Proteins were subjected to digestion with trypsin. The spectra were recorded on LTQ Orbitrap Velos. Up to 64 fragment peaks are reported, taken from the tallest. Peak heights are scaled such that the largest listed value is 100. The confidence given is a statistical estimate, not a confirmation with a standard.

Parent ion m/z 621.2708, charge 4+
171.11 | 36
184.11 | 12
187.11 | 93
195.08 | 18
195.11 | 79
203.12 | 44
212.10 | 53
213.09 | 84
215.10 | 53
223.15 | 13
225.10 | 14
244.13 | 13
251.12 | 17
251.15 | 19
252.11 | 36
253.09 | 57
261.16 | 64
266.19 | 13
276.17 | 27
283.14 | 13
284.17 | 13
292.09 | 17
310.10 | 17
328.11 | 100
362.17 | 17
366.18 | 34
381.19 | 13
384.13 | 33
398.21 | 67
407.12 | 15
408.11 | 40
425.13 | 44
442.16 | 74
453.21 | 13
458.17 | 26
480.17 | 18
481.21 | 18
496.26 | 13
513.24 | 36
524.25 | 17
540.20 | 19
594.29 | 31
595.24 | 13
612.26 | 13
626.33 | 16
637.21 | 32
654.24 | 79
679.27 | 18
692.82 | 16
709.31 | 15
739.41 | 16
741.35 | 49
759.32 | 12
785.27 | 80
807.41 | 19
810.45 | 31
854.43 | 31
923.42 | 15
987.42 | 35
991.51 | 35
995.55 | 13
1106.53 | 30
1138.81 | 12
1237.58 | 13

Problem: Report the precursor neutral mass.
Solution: With 1.00728 as the proton mass, (m/z − 1.00728) × 4 = 2481.054 Da.

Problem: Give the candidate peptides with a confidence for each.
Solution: NPDDPDMVDVFMDHLDIDHNK [99%]

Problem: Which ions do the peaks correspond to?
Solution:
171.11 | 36 [?]
184.11 | 12 [a2]
187.11 | 93 [int VD-CO]
195.08 | 18 [b2-NH3]
195.11 | 79 [?]
203.12 | 44 [?]
212.10 | 53 [b2]
213.09 | 84 [int PD]
215.10 | 53 [int VD]
223.15 | 13 [int HL-CO]
225.10 | 14 [int DH-CO]
244.13 | 13 [y2-NH3]
251.12 | 17 [?]
251.15 | 19 [int HL]
252.11 | 36 [int HN]
253.09 | 57 [int DH]
261.16 | 64 [y2]
266.19 | 13 [?]
276.17 | 27 [?]
283.14 | 13 [?]
284.17 | 13 [?]
292.09 | 17 [?]
310.10 | 17 [b3-NH3]
328.11 | 100 [int PDD]
362.17 | 17 [y6-H2O^2+]
366.18 | 34 [int DHL]
381.19 | 13 [y3-NH3]
384.13 | 33 [int MDH]
398.21 | 67 [y3]
407.12 | 15 [?]
408.11 | 40 [?]
425.13 | 44 [b4-NH3]
442.16 | 74 [b4]
453.21 | 13 [?]
458.17 | 26 [?]
480.17 | 18 [?]
481.21 | 18 [int DHLD]
496.26 | 13 [y8^2+]
513.24 | 36 [y4]
524.25 | 17 [?]
540.20 | 19 [int PDDPD]
594.29 | 31 [?]
595.24 | 13 [?]
612.26 | 13 [?]
626.33 | 16 [y5]
637.21 | 32 [b6-NH3]
654.24 | 79 [b6]
679.27 | 18 [?]
692.82 | 16 [y11^2+]
709.31 | 15 [?]
739.41 | 16 [?]
741.35 | 49 [y6]
759.32 | 12 [?]
785.27 | 80 [b7]
807.41 | 19 [?]
810.45 | 31 [?]
854.43 | 31 [y7]
923.42 | 15 [?]
987.42 | 35 [?]
991.51 | 35 [y8]
995.55 | 13 [?]
1106.53 | 30 [y9]
1138.81 | 12 [?]
1237.58 | 13 [y10]

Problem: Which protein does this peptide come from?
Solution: Filaggrin (FLG, P20930), residues 47 to 67.

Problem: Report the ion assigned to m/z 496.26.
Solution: m/z 496.26: y8^2+, the last 8 residues (HLDIDHNK), charge 2+.

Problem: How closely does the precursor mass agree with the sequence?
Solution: Using the theoretical m/z of 621.2717, one obtains an error of -1.4 ppm.

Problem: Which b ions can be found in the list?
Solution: b2, b4, b6 and b7.